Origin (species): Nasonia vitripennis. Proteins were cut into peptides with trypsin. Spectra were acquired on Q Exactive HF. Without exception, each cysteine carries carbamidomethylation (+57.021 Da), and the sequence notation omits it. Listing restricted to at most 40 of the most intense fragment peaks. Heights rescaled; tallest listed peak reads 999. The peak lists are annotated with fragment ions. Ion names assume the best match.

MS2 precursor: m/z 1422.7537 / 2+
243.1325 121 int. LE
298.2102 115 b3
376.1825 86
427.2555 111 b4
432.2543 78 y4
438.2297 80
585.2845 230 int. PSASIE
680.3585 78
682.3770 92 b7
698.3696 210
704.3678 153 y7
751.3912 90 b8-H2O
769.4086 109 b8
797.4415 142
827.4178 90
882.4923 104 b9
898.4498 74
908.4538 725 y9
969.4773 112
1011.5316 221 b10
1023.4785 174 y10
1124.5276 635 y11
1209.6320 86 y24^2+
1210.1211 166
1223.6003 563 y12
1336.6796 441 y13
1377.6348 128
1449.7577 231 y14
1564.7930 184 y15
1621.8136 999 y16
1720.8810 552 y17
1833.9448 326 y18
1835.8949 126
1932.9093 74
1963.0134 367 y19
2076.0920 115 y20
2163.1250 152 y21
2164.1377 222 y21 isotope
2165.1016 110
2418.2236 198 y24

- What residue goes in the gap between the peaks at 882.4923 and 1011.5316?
  Here the gap is 129.0393, a match for glutamate (E) with its residue mass of 129.0426.

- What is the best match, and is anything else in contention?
  IALEPSASIEIVGDIIVTDGFGSQSGIR
Posterior probability: 99%

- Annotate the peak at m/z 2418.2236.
  m/z 2418.2236 is y24: the last 24 residues (PSASIEIVGDIIVTDGFGSQSGIR), charge 1+.